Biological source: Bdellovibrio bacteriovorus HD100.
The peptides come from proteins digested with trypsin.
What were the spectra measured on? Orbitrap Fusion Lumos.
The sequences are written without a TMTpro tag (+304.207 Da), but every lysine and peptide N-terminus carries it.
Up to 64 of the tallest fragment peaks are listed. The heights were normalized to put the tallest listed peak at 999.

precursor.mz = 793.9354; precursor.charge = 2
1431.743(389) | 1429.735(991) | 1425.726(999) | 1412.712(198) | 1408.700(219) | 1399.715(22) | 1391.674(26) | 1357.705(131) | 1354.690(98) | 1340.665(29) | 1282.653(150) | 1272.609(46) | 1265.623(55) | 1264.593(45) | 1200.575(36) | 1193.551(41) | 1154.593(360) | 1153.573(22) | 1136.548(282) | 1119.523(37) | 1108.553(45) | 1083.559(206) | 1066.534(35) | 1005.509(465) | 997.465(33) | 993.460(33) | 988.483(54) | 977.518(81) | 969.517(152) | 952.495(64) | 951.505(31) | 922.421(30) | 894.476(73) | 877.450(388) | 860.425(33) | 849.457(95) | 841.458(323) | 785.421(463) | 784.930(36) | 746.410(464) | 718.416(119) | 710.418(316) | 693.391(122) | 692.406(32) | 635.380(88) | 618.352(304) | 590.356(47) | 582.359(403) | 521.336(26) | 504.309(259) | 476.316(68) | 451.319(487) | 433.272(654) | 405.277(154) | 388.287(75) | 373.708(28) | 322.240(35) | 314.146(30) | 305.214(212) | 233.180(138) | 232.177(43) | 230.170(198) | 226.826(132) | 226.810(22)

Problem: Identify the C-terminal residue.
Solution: K, lysine.

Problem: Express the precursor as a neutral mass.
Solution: It is 1585.856 Da, since (m/z − 1.00728) × 2 gives that value.

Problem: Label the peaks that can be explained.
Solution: y1 +K at 451.319, y2 +M at 582.359, y3 +Q at 710.418, y4 +M at 841.458, y5 +Q at 969.517, y6 +N at 1083.559, y7 +A at 1154.593, b1 +Q at 433.272, b2 +A at 504.309, b3 +N at 618.352, b4 +Q at 746.410, b5 +M at 877.450, b6 +Q at 1005.509, b7 +M at 1136.548, y3-H2O at 692.406, y3-NH3 at 693.391, y5-NH3 at 952.495, y6-NH3 at 1066.534, b5-NH3 at 860.425, b6-NH3 at 988.483, b7-NH3 at 1119.523, a1 at 405.277, a2 at 476.316, a3 at 590.356, a4 at 718.416, a5 at 849.457, a6 at 977.518, a7 at 1108.553, p-H2O 2+ at 784.930, p-NH3 2+ at 785.421, internal-ANQ at 314.146, intact tag at 305.214

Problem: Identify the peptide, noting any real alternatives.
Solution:
  QANQMQMK, probability 99%

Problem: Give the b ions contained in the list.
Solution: b1, b2, b3, b4, b5, b6 and b7.

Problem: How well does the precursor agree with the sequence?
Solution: Calculation gives m/z 793.9356, hence an error of -0.2 ppm.